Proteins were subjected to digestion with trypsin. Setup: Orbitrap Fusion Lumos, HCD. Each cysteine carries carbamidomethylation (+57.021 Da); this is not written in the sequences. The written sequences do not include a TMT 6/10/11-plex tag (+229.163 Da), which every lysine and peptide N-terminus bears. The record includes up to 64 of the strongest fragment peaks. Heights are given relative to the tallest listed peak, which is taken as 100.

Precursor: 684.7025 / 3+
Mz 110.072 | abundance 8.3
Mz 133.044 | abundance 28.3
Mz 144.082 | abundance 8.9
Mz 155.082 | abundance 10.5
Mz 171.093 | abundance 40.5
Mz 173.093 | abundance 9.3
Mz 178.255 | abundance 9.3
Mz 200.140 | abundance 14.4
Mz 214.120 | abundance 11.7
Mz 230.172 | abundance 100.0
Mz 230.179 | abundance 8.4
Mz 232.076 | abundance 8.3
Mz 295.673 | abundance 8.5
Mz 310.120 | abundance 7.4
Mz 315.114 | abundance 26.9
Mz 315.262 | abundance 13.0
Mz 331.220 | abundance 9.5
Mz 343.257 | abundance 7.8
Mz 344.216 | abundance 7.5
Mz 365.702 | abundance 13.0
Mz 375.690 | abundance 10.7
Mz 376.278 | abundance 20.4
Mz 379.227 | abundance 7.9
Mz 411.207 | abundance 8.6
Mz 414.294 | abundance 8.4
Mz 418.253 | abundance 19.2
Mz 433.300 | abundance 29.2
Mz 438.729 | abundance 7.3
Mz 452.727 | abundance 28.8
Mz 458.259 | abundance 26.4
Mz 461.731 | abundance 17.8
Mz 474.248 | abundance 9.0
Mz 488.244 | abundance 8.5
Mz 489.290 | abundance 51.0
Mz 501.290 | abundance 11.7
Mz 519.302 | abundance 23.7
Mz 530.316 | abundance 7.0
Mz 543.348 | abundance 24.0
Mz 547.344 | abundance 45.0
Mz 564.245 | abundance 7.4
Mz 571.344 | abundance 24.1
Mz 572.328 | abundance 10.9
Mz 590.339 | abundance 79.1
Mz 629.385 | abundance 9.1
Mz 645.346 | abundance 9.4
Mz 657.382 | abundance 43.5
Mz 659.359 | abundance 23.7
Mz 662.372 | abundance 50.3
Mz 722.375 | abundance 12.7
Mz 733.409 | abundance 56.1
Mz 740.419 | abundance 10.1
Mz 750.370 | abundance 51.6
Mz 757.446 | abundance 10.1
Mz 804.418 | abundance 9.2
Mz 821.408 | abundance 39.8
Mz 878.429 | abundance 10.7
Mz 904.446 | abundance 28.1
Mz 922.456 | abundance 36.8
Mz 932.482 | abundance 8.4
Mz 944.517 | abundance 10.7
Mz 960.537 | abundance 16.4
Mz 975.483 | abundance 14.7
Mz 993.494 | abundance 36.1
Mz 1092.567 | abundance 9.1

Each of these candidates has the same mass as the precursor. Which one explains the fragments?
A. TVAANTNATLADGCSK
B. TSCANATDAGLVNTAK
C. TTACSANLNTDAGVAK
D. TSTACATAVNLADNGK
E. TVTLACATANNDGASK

Which one? D, TSTACATAVNLADNGK. Number of matched b and y ions: 2 for A, 3 for B, 4 for C, 15 for D and 2 for E.

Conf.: 0.99
Peak annotations:
| m/z | ion |
|---|---|
| 133.04 | C(cam) immonium |
| 155.08 | internal TA-H2O |
| 173.09 | internal TA |
| 214.12 | internal VN |
| 230.17 | cleaved tag |
| 232.08 | internal AC |
| 331.22 | b1 |
| 376.28 | y1 |
| 418.25 | b2 |
| 433.30 | y2 |
| 501.29 | b3-H2O |
| 519.30 | b3 |
| 530.32 | y3-NH3 |
| 547.34 | y3 |
| 572.33 | b4-H2O |
| 590.34 | b4 |
| 645.35 | y4-NH3 |
| 662.37 | y4 |
| 722.38 | a5 |
| 733.41 | y5 |
| 750.37 | b5 |
| 821.41 | b6 |
| 904.45 | b7-H2O |
| 922.46 | b7 |
| 960.54 | y7 |
| 975.48 | b8-H2O |
| 993.49 | b8 |
| 1092.57 | b9 |